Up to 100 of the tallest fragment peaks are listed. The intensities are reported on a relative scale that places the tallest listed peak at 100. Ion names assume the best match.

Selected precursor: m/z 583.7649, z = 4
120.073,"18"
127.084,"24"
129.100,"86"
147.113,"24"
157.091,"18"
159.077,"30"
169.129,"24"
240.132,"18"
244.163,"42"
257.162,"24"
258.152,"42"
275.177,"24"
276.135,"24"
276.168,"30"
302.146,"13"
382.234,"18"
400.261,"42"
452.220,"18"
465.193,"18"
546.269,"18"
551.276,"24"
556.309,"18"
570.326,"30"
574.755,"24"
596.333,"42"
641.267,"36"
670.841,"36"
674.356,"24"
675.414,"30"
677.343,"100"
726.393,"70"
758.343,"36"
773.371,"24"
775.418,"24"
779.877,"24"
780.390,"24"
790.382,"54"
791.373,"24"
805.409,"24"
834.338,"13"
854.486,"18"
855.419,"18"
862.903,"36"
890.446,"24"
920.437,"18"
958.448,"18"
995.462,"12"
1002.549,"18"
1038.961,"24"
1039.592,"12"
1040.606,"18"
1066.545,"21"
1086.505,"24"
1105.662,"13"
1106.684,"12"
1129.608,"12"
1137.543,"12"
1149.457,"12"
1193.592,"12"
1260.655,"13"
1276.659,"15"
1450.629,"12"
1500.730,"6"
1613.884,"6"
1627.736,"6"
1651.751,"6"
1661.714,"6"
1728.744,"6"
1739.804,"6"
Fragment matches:
y1 +K	147.113
y6	790.382
y9 +QFK	1193.592
y10^2 +F	670.841
y12^2 +M(ox)A	779.877
y16^2	995.462
y17^2 +S	1038.961
b2 +TG	159.077
y2-18	257.162
y6-64	726.393
y6-17	773.371
y7-64	854.486
y9-64	1129.608
Suggested sequence: TGPSSNDDM(ox)AFQFKPRM(ox)DQK
Chance of being right: 90%
PTMs: oxidation on M9 and oxidation on M17 | Elemental formula: C97H150N28O35S2 | Backbone bonds with an ion: 8 of 19 | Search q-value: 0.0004 | Source protein: Uncharacterized protein lgals4 isoform X3 (lgals4, A0A9R0BDJ3) | Protein positions: 1623-1642

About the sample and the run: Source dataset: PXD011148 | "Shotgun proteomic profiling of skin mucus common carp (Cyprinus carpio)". Sampled organism(s): Cyprinus carpio. The study examines how common carp skin mucus proteins change after exposure to the ciliate parasite Ichthyophthirius multifiliis. Fish were exposed by cohabitation with naturally infected gourami, and their skin mucus was sampled at 1 and 9 days post-exposure, alongside non-exposed controls (3 fish per group). The sample: material: skin mucus; treatment: Ichthyophthirius multifiliis exposure by cohabitation; time: 1 day post-exposure; group: exposed 1 day. Proteins were proteolysed with trypsin. The spectra were recorded on TripleTOF 5600.